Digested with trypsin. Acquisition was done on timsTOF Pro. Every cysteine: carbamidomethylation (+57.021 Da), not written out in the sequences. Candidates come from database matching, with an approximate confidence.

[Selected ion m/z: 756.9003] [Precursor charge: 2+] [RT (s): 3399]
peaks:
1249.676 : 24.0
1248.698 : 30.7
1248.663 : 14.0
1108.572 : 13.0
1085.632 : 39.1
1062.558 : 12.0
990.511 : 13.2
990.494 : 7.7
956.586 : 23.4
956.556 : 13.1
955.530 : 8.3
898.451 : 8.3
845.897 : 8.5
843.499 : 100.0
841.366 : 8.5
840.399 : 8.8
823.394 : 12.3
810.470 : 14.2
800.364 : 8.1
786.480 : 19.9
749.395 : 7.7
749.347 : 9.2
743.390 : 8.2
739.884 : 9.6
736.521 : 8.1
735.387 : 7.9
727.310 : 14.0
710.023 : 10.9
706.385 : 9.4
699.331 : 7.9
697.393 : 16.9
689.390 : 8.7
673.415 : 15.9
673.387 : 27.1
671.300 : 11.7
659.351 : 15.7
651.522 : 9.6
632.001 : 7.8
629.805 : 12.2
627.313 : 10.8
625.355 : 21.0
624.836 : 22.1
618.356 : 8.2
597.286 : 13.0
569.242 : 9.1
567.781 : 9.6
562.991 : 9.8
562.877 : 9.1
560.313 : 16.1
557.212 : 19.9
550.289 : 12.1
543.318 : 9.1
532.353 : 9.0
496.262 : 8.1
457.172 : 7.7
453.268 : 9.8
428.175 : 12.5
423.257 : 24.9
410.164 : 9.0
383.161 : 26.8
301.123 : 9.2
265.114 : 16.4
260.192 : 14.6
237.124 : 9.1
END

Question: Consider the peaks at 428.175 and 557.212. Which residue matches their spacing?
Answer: The residue mass of glutamate (E) is 129.043, which matches the gap of 129.037.

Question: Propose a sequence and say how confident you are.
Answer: {"TYYELGILHYLK": 0.99}

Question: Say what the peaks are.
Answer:
y7: 843.499
y9: 1085.632
y10: 1248.698
y3: 423.257
y8: 956.586
y10^2+: 624.836
b4: 557.212
y6: 786.480
y11-H2O^2+: 697.393
b2: 265.114
y4: 560.313
y5: 673.415
y2: 260.192
b6: 727.310
b3: 428.175
b10^2+: 627.313
y11^2+: 706.385
a2: 237.124
y9^2+: 543.318
b3-H2O: 410.164
b7: 840.399
a6: 699.331

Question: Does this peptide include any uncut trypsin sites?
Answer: Zero missed sites.

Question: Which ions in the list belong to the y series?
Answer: y2, y3, y4, y5, y6, y7, y8, y9, y10 and y11.

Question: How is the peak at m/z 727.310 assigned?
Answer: m/z 727.310, ion b6, the first 6 residues (TYYELG), charge 1+.